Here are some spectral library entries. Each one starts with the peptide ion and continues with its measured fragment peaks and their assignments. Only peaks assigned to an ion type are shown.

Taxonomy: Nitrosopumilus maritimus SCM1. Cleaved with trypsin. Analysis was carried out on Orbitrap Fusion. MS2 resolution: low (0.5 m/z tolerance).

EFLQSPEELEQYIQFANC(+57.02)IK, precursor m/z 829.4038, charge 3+
147.08 (23) = y1
242.24 (31) = y2-H2O
249.17 (33) = a2
277.15 (46) = b2
372.25 (18) = b3-H2O
420.30 (18) = y3
518.27 (24) = b4
534.32 (47) = y4
535.33 (18) = y4 isotope
587.35 (22) = b5-H2O or y5-H2O
605.33 (68) = y5 or b5
685.36 (14) = b6-NH3
735.44 (12) = y6-NH3
752.44 (93) = y6
753.34 (46) = y6 isotope
813.46 (21) = b7-H2O
863.47 (45) = y7-NH3
864.48 (22) = y7-NH3 isotope
880.50 (100) = y7
881.50 (56) = y7 isotope
941.49 (17) = y15 2+ or b15 2+
942.47 (22) = b8-H2O
960.49 (31) = b8
961.50 (16) = b8 isotope
993.57 (65) = y8
994.56 (45) = y8 isotope
1073.65 (23) = b9
1074.60 (16) = b9 isotope
1156.59 (42) = y9
1157.64 (31) = y9 isotope
1202.51 (16) = b10
1284.67 (20) = y10
1285.72 (15) = y10 isotope
1330.66 (24) = b11
1331.68 (20) = b11 isotope
1413.71 (13) = y11
1493.78 (14) = b12
Chance of being right: 99%

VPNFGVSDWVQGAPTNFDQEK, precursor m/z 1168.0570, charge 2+
311.19 (7) = b3
387.23 (6) = y3-NH3
404.26 (10) = y3
430.19 (9) = a4
458.28 (9) = b4
487.26 (8) = a5
498.22 (7) = b5-NH3
515.28 (28) = b5
516.28 (8) = b5 isotope
519.21 (12) = y4
586.37 (18) = a6
614.38 (20) = b6
615.29 (6) = b6 isotope
666.35 (9) = y5
780.40 (10) = y6
816.41 (16) = b8
960.43 (8) = y8-H2O
961.52 (9) = y8-NH3
978.47 (100) = y8
979.47 (46) = y8 isotope
985.37 (8) = b9-NH3
1002.46 (9) = b9
1049.48 (17) = y9
1050.62 (8) = y9 isotope
1084.53 (7) = b10-NH3
1101.52 (15) = b10
1102.69 (7) = b10 isotope
1106.57 (44) = y10
1107.55 (24) = y10 isotope
1118.53 (12) = y20 2+
1217.64 (23) = y11-NH3
1218.56 (17) = y11-NH3 isotope
1234.70 (20) = y11
1235.65 (18) = y11 isotope
1258.65 (10) = a12
1333.72 (22) = y12
1334.70 (12) = y12 isotope
1340.70 (6) = b13-NH3
1357.65 (21) = b13
1358.77 (12) = b13 isotope
1519.71 (15) = y13
1520.79 (13) = y13 isotope
1721.83 (20) = y15
1722.80 (16) = y15 isotope
1878.05 (8) = y17
Chance of being right: 99%

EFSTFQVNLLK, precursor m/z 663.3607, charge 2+
120.09 (36) = immonium F
129.12 (17) = y1-H2O
130.11 (19) = y1-NH3
147.14 (25) = y1
249.16 (100) = a2
259.16 (23) = b2-H2O
260.21 (29) = y2
277.17 (24) = b2
346.17 (16) = b3-H2O
373.26 (11) = y3
447.26 (12) = b4-H2O
487.39 (36) = y4
488.36 (9) = y4 isotope
516.34 (8) = y9-H2O 2+
586.47 (51) = y5
587.43 (12) = y5 isotope
697.47 (19) = y6-NH3
698.47 (9) = y6-NH3 isotope
714.50 (52) = y6
715.49 (26) = y6 isotope
861.59 (67) = y7
862.56 (33) = y7 isotope
962.63 (34) = y8
963.63 (20) = y8 isotope
1049.63 (68) = y9
1050.65 (39) = y9 isotope
Chance of being right: 99%